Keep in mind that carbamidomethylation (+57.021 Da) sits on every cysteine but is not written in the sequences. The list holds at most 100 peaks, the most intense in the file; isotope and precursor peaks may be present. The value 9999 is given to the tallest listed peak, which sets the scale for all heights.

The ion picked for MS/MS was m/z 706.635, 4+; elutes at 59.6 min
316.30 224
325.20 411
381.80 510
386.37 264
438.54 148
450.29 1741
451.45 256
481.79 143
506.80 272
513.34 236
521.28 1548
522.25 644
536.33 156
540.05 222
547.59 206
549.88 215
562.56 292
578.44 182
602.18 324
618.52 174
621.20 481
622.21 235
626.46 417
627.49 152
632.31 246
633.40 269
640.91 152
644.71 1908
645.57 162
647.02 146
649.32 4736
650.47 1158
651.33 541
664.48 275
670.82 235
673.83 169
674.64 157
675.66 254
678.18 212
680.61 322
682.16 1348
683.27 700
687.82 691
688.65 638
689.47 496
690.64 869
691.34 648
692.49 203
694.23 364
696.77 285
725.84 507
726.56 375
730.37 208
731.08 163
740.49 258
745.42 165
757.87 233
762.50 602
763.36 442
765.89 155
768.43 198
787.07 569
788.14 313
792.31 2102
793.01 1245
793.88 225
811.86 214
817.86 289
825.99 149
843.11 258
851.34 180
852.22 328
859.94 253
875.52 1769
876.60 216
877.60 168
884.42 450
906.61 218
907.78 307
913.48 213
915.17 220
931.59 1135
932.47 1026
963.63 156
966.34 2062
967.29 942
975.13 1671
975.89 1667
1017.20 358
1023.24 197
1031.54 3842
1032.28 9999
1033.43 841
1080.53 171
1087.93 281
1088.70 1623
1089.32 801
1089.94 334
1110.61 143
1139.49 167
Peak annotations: {"450.29": "y(3) +QM[+15.9949]R", "521.28": "y(4) +A", "649.32": "y(5) +Q", "875.52": "y(7) +LL", "787.07": "y(13)^2", "931.59": "b(16)^2", "975.13": "b(17)^2 +S", "1031.54": "b(18)^2 +L", "792.31": "b(21)^3 +LQA", "632.31": "y(5)-NH3", "966.34": "b(17)-H2O^2", "451.45": "y(3) isotope", "522.25": "y(4) isotope", "650.47": "y(5) isotope", "876.60": "y(7) isotope"}
First choice: NALRIDPDNLEILRDLSLLQAQM[+15.9949]R (prob. 99%)
Modified residues: oxidation on M23
Theoretical neutral mass: 2822.5073 Da
Precursor neutral mass: 2822.511 Da
Order not fixed by the main ion series: N1-E11, I12-L16, Q22-R24

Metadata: The specimen is from Arabidopsis thaliana. Conditions of this sample: material: leaf; time: 6 weeks after germination; medium: soil, short-day; extract: Strep-Tactin XT affinity pull-down eluate. Enzyme used for proteolysis: trypsin. Measured on Q Exactive HF (CID). Expect fragment mass errors of up to 0.5 m/z.